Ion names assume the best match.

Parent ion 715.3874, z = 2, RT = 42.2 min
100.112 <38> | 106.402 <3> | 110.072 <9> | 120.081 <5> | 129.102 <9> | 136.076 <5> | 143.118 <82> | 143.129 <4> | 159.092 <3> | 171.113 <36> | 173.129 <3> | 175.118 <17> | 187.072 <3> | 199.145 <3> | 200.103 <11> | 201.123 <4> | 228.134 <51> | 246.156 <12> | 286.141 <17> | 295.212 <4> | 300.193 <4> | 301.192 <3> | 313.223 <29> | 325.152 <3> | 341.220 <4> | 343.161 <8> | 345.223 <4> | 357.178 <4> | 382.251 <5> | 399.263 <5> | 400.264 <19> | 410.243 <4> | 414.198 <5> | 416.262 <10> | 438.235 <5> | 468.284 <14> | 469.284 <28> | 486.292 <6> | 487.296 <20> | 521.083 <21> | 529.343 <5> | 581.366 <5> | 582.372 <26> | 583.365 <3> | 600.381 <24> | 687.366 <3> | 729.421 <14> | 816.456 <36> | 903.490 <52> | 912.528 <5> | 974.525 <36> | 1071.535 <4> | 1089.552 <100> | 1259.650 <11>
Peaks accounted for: 175.118 y1 | 246.156 y2 | 345.223 y3 | 416.262 y4 | 529.343 y5 | 600.381 y6 | 729.421 y7 | 816.456 y8 | 903.490 y9 | 974.525 y10 | 1089.552 y11 | 1259.650 y13 | 171.113 b2 | 228.134 b3 | 341.220 b4 | 1071.535 y11-H2O | 438.235 b5-H2O | 143.118 a2 | 313.223 a4 | 187.072 int DA | 286.141 int GID | 357.178 int GIDA
Matches:
1. GLGIDASSEALAVAR	confident, 99%
PTMs: none | Elemental formula: C60H104N18O22 | Matched intensity: 66% | Cleavages seen: 13 of 14 | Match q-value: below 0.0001 | Protein match: Release factor glutamine methyltransferase (prmC, Q9A9T7) | Protein's organism: Caulobacter vibrioides | Measured neutral mass: 1428.760 Da | Order not shown by the fragments: G1-L2

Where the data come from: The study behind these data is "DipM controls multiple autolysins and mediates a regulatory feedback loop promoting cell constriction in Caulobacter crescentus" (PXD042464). Taxonomy: Caulobacter vibrioides. Sample details: strain: NA1000 derivative; material: cells; extract: anti-FLAG co-immunoprecipitation after formaldehyde crosslinking. The proteins were cleaved with trypsin. The measurements used Q Exactive Plus as the mass spectrometer and HCD for fragmentation.